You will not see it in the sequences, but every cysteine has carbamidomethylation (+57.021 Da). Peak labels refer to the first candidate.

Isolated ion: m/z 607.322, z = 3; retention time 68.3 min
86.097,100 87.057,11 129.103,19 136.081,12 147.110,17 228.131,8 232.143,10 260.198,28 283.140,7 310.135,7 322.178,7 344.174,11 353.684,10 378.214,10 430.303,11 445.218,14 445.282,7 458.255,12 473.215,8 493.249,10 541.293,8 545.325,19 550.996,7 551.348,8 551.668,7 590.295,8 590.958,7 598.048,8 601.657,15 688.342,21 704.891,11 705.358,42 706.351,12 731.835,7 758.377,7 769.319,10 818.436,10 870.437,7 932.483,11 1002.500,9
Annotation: 147.110 (y(1) +K); 260.198 (y(2) +L); 430.303 (y(4) +GI); 545.325 (y(5) +D); 705.358 (y(6) +C); 818.436 (y(7) +I); 932.483 (y(8) +N); 458.255 (b(4)); 688.342 (b(6) +TE); 1002.500 (b(9) +LSN); 344.174 (y(6)-H2O^2); 541.293 (b(5)-H2O); 870.437 (b(8)-H2O); 493.249 (b(9)-NH3^2); 601.657 (precursor-NH3^3); 228.131 (int. NI); 86.097 (L/I immonium)
Peptide candidates:
- SKIETELSNICDGILK (confident)
Calculated mass: 1818.9397 Da
Bond coverage: 9 of 15
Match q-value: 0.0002
Protein: 14-3-3-like protein (L484_012741, W9R7X5)
Precursor neutral mass: 1818.944 Da

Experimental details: Origin (species): Morus alba. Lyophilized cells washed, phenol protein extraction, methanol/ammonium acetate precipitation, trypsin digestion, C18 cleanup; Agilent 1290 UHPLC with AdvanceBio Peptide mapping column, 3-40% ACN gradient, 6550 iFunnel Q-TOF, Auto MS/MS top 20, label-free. The sample: material: suspension culture cells; extract: total protein, phenol extraction, tryptic digest; time: 72 h. The peptides result from digestion with trypsin. Note that the data were acquired on 6550 iFunnel Q-TOF LC/MS with CID fragmentation.